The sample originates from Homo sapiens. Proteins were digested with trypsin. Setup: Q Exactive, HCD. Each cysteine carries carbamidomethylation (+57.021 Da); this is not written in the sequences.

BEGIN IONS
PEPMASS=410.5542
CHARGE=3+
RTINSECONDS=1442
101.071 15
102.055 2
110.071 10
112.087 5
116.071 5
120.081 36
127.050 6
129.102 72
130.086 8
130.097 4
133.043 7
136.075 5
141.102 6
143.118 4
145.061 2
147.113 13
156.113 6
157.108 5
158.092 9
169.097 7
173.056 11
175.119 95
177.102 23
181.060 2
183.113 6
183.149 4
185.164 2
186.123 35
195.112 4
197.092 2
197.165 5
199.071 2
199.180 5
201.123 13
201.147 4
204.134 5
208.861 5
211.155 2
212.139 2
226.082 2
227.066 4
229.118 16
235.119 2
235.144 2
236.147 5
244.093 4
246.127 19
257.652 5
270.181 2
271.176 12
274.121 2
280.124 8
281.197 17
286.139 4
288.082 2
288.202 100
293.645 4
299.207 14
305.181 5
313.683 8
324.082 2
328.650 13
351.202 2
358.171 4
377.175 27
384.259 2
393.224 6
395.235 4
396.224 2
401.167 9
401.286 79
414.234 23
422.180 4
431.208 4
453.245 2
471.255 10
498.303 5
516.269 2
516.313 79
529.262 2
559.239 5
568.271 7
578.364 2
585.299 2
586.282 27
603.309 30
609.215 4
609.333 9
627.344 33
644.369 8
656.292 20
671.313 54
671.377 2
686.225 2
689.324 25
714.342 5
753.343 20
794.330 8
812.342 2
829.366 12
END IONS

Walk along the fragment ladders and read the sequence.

The precursor ion (m/z 410.5542, charge 3+) has a neutral mass of 1228.641 Da.

We read the y series from the C-terminus, starting from water plus a proton (19.018):
y1 175.119: +156.101 = R
y2 288.202: +113.083 = L/I
y3 401.286: +113.084 = L/I
y4 516.313: +115.027 = D
y5 644.369: +128.056 = Q
Going from the last y ion to the whole peptide (MH+): 585.28 = an unresolved gap

b series | from N-terminus | start H+ (1.007):
b2 186.123: +185.116 = a gap consistent with G + K
b3 299.207: +113.084 = L/I
b4 414.234: +115.027 = D
b5 471.255: +57.021 = G
b6 586.282: +115.027 = maybe D
b7 714.342: +128.060 = Q
b8 829.366: +115.024 = D
From the final b ion to the full peptide (MH+, water subtracted): 382.27 = an unresolved gap

Partial sequence: <185.116>LDG<115.027>QDLLR. Each L may be isoleucine.

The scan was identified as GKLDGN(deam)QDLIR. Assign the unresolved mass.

185.116 = GK (calculated 185.116)
115.027 = N(deam) (calculated 115.027)
The whole peptide comes to 1228.641 Da, against 1228.641 measured.

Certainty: 99%
Fragment assignments: 101.07 -> imm. Q, 112.09 -> imm. R-NH3, 141.10 -> b3-H2O 2+, 145.06 -> internal DG-CO, 157.11 -> y1-H2O, 158.09 -> y1-NH3, 169.10 -> b2-NH3, 173.06 -> internal DG, 175.12 -> y1, 186.12 -> b2, 201.12 -> internal LD-CO, 201.15 -> y3 2+, 229.12 -> internal LD, 244.09 -> internal N(deam)Q, 271.18 -> y2-NH3, 281.20 -> b3-H2O, 286.14 -> internal LDG, 288.08 -> internal DGN(deam), 288.20 -> y2, 293.65 -> b6 2+, 299.21 -> b3, 313.68 -> y5-H2O 2+, 384.26 -> y3-NH3, 396.22 -> b4-H2O, 401.17 -> internal LDGN(deam), 401.29 -> y3, 414.23 -> b4, 453.25 -> b5-H2O, 471.26 -> b5, 498.30 -> y4-H2O, 516.31 -> y4, 568.27 -> b6-H2O, 586.28 -> b6, 627.34 -> y5-NH3, 644.37 -> y5, 714.34 -> b7, 812.34 -> b8-NH3, 829.37 -> b8